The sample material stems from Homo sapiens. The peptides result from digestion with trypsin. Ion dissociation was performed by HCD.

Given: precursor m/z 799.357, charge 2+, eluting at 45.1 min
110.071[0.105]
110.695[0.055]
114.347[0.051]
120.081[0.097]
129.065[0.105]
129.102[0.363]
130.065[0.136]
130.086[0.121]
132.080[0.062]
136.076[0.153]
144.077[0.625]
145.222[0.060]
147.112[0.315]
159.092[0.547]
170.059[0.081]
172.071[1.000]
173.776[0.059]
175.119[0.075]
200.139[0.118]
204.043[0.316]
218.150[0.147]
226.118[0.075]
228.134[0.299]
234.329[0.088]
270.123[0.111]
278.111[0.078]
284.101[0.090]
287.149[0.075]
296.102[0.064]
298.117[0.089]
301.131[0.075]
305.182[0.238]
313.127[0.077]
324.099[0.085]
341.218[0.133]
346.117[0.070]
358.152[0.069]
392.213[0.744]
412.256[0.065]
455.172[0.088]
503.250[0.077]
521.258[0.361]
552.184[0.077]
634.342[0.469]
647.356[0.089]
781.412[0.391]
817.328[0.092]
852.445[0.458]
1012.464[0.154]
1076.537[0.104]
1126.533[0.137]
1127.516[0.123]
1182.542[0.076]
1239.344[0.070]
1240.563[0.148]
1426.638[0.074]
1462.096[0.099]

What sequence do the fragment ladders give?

The precursor appears at m/z 799.357 with charge 2+; its neutral mass is 1596.699 Da.

y ions read from the C-terminal end; the starting point is water plus a proton (19.018):
y1 147.112: +128.094 = K
y2 218.150: +71.038 = A
y3 305.182: +87.032 = S
y4 392.213: +87.031 = S
y5 521.258: +129.045 = E
y6 634.342: +113.084 = L/I
y7 781.412: +147.070 = F
y8 852.445: +71.033 = A
y ion 1240.563: +388.118 = residues left unassigned
y ion 1426.638: +186.075 = W
MH+ minus the last y ion: 171.07 = a gap that could be G + N

b series from the N-terminal end, starting value H+ (1.007):
b ion 172.071: +171.064 = a gap that could be G + N
b ion 358.152: +186.081 = W

That gives <gap 171.064>W<gap 388.118>AFLESSAK; these steps do not settle the rest. Read L as L or I.

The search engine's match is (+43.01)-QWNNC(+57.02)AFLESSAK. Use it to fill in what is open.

171.064: (+43.01)-Q, 171.064 by calculation
388.118: NNC(+57.02), 388.117 by calculation
The whole peptide comes to 1596.699 Da, against 1596.699 measured.

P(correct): 0.99
Assigned peaks:
| m/z | ion |
|---|---|
| 120.081 | imm(F) |
| 129.102 | y1-H2O |
| 130.086 | y1-NH3 |
| 144.077 | a1 |
| 147.112 | y1 |
| 159.092 | imm(W) |
| 172.071 | b1 |
| 200.139 | y2-H2O |
| 218.150 | y2 |
| 301.131 | internal-WN |
| 305.182 | y3 |
| 346.117 | internal-NC(+57.02)A |
| 358.152 | b2 |
| 392.213 | y4 |
| 455.172 | b3-NH3 |
| 503.250 | y5-H2O |
| 521.258 | y5 |
| 634.342 | y6 |
| 781.412 | y7 |
| 852.445 | y8 |
| 1240.563 | y11 |
| 1426.638 | y12 |